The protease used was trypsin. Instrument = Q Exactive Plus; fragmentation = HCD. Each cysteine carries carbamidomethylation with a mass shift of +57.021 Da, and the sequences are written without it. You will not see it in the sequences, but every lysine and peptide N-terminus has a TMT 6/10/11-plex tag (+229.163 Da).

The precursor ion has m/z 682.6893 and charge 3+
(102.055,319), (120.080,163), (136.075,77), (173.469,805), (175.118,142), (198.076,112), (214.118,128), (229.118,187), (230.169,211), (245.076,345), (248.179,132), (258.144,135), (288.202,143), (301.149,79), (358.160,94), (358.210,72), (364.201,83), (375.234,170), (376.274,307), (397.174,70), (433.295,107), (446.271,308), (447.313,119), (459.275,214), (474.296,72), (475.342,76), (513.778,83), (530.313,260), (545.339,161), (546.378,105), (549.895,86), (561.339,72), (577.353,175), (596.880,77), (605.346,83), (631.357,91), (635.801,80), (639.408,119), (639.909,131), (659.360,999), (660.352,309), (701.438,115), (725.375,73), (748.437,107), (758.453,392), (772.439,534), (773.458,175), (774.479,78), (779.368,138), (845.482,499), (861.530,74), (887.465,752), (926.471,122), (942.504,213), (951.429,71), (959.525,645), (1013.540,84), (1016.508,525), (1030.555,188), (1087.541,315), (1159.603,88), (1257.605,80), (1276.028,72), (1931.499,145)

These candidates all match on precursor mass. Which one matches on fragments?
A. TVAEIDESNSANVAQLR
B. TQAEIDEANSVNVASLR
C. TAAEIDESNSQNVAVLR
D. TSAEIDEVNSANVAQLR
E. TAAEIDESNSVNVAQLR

Best fit: B

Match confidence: 99%
Ion assignments:
m/z 175.12: y1
m/z 288.20: y2
m/z 375.23: y3
m/z 446.27: y4
m/z 545.34: y5
m/z 758.45: y7
m/z 845.48: y8
m/z 959.53: y9
m/z 1030.56: y10
m/z 1159.60: y11
m/z 459.28: b2
m/z 530.31: b3
m/z 659.36: b4
m/z 772.44: b5
m/z 887.47: b6
m/z 1016.51: b7
m/z 1087.54: b8
m/z 358.21: y3-NH3
m/z 942.50: y9-NH3
m/z 1013.54: y10-NH3
m/z 1257.61: y12-NH3
m/z 631.36: a4
m/z 214.12: int(VN)
m/z 229.12: int(ID)
m/z 245.08: int(DE)
m/z 258.14: int(VAS)
m/z 301.15: int(NSV)
m/z 358.16: int(EID)
m/z 102.06: imm E
m/z 230.17: intact tag